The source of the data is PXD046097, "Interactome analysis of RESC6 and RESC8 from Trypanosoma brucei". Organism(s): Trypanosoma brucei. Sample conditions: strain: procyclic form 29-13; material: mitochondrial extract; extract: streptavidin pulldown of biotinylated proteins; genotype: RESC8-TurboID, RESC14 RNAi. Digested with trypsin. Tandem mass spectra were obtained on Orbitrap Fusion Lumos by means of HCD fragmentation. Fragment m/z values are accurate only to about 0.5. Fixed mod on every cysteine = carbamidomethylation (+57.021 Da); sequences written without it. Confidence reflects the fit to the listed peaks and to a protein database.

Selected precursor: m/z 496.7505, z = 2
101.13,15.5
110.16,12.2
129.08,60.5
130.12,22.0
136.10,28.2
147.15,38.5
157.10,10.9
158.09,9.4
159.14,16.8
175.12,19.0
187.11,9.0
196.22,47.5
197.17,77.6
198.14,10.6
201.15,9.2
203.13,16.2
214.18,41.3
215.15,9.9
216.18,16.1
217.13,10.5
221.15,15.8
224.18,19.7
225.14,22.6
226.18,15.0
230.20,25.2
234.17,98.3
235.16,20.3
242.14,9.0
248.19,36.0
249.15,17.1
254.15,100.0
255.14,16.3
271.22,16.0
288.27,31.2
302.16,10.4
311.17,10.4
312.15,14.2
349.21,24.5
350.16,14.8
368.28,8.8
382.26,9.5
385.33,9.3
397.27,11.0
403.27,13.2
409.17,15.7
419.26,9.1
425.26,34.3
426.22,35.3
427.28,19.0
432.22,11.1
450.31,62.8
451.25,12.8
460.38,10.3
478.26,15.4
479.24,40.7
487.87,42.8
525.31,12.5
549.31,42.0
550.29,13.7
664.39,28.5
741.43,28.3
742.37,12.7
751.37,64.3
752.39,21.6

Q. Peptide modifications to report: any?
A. No, none.

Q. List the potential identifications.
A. QLSDVTDSK
Estimated confidence: high, 99%

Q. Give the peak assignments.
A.
m/z 147.15: y1
m/z 234.17: y2
m/z 349.21: y3
m/z 450.31: y4
m/z 549.31: y5
m/z 664.39: y6
m/z 751.37: y7
m/z 242.14: b2
m/z 129.08: y1-H2O
m/z 216.18: y2-H2O
m/z 432.22: y4-H2O
m/z 224.18: b2-H2O
m/z 225.14: b2-NH3
m/z 311.17: b3-H2O
m/z 312.15: b3-NH3
m/z 426.22: b4-H2O
m/z 525.31: b5-H2O
m/z 741.43: b7-H2O
m/z 101.13: a1
m/z 214.18: a2
m/z 487.87: parent-H2O++
m/z 451.25: y4 isotope
m/z 550.29: y5 isotope
m/z 752.39: y7 isotope

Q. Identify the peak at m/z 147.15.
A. The annotation at m/z 147.15 is y1, which stands for the last residue (K), charge 1+.